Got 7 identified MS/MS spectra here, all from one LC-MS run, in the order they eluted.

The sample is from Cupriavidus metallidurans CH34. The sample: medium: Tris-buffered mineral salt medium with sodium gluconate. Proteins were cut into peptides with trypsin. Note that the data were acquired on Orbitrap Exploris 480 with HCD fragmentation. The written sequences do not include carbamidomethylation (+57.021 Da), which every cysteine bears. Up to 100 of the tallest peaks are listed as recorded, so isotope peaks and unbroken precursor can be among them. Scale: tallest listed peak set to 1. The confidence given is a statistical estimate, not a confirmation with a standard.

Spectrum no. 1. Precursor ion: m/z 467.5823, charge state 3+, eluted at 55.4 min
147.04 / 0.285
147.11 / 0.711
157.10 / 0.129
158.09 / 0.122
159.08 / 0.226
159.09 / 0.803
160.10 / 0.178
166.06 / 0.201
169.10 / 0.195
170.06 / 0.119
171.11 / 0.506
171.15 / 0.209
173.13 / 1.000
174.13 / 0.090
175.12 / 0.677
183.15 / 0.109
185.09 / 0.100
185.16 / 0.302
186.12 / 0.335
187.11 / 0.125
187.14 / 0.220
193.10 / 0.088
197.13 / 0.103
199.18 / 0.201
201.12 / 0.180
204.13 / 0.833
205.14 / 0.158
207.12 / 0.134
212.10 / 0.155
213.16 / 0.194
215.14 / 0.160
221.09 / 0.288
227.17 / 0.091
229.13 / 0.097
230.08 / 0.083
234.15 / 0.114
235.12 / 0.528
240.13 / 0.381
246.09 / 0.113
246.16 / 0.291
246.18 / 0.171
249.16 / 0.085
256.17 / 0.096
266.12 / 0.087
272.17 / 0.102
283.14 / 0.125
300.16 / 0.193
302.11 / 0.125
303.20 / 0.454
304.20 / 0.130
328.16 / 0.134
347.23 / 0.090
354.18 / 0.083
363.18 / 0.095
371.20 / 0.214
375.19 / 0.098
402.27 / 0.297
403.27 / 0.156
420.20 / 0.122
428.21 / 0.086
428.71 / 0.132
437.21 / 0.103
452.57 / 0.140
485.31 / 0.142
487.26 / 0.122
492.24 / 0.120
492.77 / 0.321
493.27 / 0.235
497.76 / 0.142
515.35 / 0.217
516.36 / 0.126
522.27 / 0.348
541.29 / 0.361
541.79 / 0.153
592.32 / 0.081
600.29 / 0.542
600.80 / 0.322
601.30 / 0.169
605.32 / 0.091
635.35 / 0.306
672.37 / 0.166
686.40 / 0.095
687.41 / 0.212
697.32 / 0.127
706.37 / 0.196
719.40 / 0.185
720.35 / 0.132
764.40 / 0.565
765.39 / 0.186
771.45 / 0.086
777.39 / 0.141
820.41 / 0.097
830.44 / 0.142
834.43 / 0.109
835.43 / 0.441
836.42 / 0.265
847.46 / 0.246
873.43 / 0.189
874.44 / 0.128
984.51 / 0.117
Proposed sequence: YGVPHQFSPAAVK
Confidence in the match: 0.90
Other possibilities: n/a
Modifications: none | Bonds covered: 8 of 12 | Residues whose order the peaks leave open: Y1-G2, F7-S8, P9-A11
Peak identities: y1 (147.11), y10^2 (541.29), y9^2 (492.77), b2 (221.09), y8 (847.46), y9^2 13C (493.27), y7 (719.40), y2 (246.18), y10^2 13C (541.79), y5 (485.31), y8-NH3 (830.44), y9 (984.51), a2 (193.10)
Probable co-eluting peptide: VAELFEAR/2 at m/z 467.75, with b2 (171.11), y1 (175.12), y2 (246.16), y4 (522.27), y5 (635.35), y6 (764.40), y7 (835.43)

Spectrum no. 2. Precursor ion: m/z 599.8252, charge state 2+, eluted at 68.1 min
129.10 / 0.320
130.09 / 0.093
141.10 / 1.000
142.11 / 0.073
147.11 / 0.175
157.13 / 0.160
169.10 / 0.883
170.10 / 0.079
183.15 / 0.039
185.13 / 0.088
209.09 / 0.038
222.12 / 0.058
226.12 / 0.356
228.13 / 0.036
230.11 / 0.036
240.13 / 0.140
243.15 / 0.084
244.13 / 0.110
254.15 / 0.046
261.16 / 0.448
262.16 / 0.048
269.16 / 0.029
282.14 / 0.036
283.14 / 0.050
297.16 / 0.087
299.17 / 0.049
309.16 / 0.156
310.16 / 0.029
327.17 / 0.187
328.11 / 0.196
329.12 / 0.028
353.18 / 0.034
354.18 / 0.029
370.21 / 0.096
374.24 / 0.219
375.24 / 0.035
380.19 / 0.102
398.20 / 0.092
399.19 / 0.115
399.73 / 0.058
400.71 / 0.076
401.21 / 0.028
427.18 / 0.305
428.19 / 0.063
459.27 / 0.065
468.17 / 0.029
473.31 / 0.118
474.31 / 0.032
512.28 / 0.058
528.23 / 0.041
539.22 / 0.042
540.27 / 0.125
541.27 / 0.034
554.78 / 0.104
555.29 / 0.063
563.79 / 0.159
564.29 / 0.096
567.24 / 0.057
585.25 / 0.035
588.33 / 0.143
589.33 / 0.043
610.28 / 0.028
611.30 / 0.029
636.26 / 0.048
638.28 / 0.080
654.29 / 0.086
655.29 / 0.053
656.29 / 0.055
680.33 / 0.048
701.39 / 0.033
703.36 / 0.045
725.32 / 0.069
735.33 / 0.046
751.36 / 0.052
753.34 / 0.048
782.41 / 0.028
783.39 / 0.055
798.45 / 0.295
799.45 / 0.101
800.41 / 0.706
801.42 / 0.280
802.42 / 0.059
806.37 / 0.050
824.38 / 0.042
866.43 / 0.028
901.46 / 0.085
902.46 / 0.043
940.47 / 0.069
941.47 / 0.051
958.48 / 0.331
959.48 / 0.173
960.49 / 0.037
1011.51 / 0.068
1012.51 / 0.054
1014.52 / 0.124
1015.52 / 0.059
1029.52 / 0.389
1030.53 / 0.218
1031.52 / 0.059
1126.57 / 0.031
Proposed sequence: ALSEPLEGLGGR
Confidence in the match: 0.90
Other possibilities: n/a
Modifications: none | Bonds covered: 4 of 11 | Residues whose order the peaks leave open: A1-L2, S3-E4, L6-E7, G8-R12
Peak identities: y8 (798.45), a2 (157.13), y10 (1014.52), y8 13C (799.45), b2 (185.13), y5 (459.27), y10 13C (1015.52), y8^2 (399.73), b3-H2O (254.15), y7 (701.39)

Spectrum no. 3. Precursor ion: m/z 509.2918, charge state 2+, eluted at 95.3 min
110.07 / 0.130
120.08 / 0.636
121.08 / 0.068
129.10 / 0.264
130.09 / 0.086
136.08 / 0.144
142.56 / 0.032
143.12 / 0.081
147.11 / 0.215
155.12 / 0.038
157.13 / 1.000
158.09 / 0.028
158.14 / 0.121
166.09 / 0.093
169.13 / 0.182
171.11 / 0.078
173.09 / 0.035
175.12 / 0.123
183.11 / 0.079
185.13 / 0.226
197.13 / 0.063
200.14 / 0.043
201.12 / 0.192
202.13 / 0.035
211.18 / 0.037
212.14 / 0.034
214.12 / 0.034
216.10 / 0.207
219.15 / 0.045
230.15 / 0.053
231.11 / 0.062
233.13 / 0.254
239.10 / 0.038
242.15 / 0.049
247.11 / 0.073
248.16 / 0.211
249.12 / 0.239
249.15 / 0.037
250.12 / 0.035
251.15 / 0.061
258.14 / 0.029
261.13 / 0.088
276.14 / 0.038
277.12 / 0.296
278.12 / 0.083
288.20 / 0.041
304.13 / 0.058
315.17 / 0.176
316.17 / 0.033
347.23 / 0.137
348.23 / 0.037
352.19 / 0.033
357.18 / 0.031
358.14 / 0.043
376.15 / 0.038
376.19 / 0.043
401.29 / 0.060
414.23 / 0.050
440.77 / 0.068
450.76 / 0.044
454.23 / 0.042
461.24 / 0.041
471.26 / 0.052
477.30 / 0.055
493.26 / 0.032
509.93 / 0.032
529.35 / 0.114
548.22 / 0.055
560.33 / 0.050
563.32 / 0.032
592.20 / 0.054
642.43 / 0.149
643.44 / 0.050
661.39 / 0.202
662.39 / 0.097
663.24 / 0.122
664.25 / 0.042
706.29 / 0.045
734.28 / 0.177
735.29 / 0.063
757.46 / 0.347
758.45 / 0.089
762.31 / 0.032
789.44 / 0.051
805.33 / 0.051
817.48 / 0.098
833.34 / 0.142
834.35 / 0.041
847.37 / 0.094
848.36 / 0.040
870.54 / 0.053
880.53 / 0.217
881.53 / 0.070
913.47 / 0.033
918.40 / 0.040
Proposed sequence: M(+15.99)LDIQLLR
Confidence in the match: 0.90
Other possibilities: n/a
Modifications: oxidation on M1 | Bonds covered: 7 of 7 | Residues whose order the peaks leave open: none
Peak identities: y6 (757.46), a2 (233.13), y5 (642.43), y1 (175.12), y4 (529.35), b2 (261.13), b2-CH4SO (197.13), y3 (401.29), precursor-CH4SO^2 (477.30), y7 (870.54), y5 13C (643.44), b3-H2O (358.14), y2 (288.20), y1-NH3 (158.09)
Probable co-eluting peptide: AIFEVM(+15.99)GVTNVVTK/3 at m/z 508.61, with y1 (147.11), b2 (185.13), y2 (248.16), y3 (347.23), b4 (461.24), y6 (661.39), y8 (817.48)

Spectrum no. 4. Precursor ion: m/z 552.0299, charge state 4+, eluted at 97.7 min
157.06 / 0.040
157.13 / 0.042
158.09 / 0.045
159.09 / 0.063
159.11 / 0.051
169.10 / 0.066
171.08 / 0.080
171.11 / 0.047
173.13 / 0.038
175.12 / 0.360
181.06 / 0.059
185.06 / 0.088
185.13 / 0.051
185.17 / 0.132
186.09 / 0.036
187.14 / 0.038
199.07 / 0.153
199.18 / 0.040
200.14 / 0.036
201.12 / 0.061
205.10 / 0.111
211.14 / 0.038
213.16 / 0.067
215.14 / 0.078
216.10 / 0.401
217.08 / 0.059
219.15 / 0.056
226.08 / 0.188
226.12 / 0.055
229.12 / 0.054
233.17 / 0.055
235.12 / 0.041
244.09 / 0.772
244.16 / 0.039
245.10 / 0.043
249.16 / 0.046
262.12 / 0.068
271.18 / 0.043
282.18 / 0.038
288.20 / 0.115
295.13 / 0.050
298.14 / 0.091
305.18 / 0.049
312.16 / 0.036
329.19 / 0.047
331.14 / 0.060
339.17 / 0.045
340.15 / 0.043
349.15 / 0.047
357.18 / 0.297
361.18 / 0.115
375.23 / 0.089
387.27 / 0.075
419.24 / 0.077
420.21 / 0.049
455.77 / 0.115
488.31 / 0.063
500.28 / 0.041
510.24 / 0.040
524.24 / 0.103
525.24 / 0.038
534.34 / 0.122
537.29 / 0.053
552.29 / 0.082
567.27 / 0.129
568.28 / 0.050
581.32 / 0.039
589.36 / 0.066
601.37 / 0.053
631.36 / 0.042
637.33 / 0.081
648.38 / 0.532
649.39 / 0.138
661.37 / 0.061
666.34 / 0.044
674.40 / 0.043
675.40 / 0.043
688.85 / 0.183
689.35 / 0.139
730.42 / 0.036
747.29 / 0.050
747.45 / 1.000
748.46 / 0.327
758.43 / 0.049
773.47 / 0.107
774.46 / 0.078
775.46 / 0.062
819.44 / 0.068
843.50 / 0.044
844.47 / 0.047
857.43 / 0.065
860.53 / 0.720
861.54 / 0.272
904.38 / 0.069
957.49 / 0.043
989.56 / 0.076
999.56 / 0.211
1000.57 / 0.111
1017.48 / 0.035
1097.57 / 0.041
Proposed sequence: RLGSLFVHYSTDYVFDGTK
Confidence in the match: 0.90
Other possibilities: n/a
Modifications: none | Bonds covered: 9 of 18 | Residues whose order the peaks leave open: R1-F6, S10-D12, G17-K19
Peak identities: b12^2 (688.85), b12^2 13C (689.35), y5 (567.27), b8^2 (455.77), b7 (773.47), b9^2 (537.29), y5 13C (568.28), y4 (420.21), y3 (305.18), b6-NH3^2 (329.19), y6 (666.34), b6 (674.40)
Probable co-eluting peptide: NEIVNFVLR/2 at m/z 552.31, with y1 (175.12), b2 (244.09), y2 (288.20), b3 (357.18), y3 (387.27), y5 (648.38), y6 (747.45), y7 (860.53)

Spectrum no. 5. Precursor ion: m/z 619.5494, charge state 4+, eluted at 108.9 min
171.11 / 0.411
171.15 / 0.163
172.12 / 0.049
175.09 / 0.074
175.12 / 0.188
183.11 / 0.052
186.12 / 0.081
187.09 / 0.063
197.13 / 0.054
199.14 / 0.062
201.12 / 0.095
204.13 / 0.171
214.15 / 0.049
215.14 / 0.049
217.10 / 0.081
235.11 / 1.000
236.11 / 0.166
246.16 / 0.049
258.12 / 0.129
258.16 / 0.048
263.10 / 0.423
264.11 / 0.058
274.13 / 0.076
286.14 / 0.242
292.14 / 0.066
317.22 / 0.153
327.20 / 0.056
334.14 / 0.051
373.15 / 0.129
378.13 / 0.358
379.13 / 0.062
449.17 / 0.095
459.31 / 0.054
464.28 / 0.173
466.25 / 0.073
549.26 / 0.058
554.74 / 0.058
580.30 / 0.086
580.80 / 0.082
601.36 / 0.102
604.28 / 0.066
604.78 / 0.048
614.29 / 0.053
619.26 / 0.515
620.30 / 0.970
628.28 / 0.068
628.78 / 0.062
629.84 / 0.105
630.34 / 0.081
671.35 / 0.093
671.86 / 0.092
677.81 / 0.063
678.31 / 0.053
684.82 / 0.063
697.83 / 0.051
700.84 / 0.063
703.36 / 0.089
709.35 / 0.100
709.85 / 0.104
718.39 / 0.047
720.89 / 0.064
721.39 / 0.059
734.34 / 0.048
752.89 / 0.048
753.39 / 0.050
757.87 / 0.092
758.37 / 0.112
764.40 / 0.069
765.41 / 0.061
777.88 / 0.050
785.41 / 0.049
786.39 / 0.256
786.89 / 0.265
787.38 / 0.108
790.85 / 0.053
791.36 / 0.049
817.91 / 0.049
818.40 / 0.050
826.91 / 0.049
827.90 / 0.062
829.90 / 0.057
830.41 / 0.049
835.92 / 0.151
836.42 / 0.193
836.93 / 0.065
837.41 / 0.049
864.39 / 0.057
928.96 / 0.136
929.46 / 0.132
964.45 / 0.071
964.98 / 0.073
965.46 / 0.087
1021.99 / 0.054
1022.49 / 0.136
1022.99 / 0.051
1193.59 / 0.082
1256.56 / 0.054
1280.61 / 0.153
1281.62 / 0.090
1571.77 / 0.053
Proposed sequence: GIDFDAWVGPHSTAEQYHFIGK
Confidence in the match: 0.99
Other possibilities: n/a
Modifications: none | Bonds covered: 15 of 21 | Residues whose order the peaks leave open: G1-I2, D5-A6, T13-Q16, G21-K22
Peak identities: b2 (171.11), int. DFD (378.13), y14^2 13C (786.89), y14^2 (786.39), b3 (286.14), y4 (464.28), y2 (204.13), y11 (1280.61), y3 (317.22), y15^2 (835.92), y16^2 (928.96), y16^2 13C (929.46), int. DAW (373.15), y13^2 13C (758.37), y12^2 13C (709.85), y5 (601.36), y12^2 (709.35), y5^3 (201.12), int. DFDA (449.17), y13^2 (757.87), y11 13C (1281.62), y10 (1193.59), y2-H2O (186.12), y6 (764.40), int. GPH (292.14), y12-NH3^2 (700.84), int. DFD 13C (379.13), y6 13C (765.41), y18^2 (1021.99), y14 (1571.77), int. FDA (334.14), y14-NH3^2 (777.88), y15-H2O^2 (826.91), b2 13C (172.12)

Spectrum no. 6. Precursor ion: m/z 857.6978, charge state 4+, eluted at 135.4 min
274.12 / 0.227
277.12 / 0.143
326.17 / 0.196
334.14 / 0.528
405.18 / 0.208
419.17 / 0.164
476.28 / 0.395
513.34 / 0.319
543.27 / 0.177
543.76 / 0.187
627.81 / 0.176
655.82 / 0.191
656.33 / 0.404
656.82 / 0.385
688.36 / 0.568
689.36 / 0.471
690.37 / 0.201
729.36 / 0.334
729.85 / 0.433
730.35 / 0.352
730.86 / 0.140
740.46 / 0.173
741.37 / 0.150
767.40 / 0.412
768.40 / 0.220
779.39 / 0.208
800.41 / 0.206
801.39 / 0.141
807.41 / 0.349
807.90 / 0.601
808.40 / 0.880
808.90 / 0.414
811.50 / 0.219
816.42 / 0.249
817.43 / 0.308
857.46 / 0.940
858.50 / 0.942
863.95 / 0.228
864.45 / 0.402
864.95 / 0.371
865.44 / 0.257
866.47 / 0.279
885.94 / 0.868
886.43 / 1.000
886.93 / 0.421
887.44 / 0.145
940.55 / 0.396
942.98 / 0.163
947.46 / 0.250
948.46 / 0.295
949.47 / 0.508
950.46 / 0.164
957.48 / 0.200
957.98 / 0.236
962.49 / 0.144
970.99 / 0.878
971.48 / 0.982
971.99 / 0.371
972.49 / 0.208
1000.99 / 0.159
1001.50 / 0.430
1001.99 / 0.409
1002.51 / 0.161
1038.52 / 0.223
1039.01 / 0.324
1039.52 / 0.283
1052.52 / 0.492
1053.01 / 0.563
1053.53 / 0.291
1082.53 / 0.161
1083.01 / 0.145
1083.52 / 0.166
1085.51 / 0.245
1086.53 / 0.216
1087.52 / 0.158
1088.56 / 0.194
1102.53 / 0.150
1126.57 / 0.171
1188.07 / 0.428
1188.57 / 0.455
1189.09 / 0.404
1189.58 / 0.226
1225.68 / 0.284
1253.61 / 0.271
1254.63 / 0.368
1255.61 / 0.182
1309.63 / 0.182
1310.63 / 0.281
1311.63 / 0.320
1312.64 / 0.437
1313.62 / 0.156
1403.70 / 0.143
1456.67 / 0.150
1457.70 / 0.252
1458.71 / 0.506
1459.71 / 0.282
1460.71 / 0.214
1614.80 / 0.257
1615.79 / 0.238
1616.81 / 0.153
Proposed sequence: RLQMPDRENPGTFIDIGYVGDIEAINPAVVK
Confidence in the match: 0.90
Other possibilities: n/a
Modifications: none | Bonds covered: 10 of 30 | Residues whose order the peaks leave open: R1-D6, R7-D15, I16-G17, G20-D21, I25-N26, P27-K31
Peak identities: b17^2 (970.99), b15^2 (885.94), b18^2 (1052.52), b21^2 13C (1188.57), b21^2 (1188.07), y9 (940.55), y5 (513.34), y12 (1225.68), y8 (811.50), y7 (740.46), b6 (741.37), b17-NH3^2 (962.49)

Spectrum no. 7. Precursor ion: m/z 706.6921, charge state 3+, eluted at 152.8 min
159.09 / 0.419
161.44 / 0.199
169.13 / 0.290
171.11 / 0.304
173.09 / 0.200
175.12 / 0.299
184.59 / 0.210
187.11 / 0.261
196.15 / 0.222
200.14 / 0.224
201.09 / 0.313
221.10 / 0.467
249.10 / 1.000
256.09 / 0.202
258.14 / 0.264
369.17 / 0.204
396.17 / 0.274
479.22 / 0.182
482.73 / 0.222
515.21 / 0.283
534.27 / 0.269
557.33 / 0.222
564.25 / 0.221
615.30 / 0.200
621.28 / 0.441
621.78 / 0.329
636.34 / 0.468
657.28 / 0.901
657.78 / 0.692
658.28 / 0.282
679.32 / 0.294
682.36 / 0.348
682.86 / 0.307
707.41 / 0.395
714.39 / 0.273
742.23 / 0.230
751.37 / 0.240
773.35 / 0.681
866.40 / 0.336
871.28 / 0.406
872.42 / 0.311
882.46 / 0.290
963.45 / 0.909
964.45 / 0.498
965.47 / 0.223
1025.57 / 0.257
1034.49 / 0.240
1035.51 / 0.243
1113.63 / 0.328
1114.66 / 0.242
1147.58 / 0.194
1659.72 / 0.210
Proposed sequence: DCAELLAVVLAPDDGTVFGR
Confidence in the match: 0.90
Other possibilities: n/a
Modifications: only the fixed ones | Bonds covered: 9 of 19 | Residues whose order the peaks leave open: D1-A7, G15-G19
Peak identities: y9 (963.45), b7 (773.35), y9 13C (964.45), y6 (636.34), y8 (866.40), b8 (872.42), y1 (175.12), int. GTV (258.14), y10 (1034.49), y7 (751.37), y12-NH3^2 (615.30), y11 (1147.58)